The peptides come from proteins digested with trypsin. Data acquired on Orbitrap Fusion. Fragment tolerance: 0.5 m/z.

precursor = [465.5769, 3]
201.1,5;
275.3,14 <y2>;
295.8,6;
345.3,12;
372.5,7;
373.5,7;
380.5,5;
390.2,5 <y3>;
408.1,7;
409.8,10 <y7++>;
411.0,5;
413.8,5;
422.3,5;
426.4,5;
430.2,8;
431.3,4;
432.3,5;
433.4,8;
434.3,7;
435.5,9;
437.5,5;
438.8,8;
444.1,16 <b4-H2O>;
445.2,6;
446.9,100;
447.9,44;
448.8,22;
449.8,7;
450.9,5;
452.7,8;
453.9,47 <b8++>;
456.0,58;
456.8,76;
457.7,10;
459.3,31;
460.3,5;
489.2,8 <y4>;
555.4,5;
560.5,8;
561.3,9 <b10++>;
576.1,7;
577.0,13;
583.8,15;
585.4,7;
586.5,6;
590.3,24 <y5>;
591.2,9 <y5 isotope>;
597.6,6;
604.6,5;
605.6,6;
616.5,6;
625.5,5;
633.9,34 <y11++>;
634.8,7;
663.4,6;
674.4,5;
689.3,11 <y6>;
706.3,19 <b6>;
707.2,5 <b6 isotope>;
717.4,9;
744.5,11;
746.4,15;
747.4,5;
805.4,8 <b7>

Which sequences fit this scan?
KDFADEVTVDKK 99%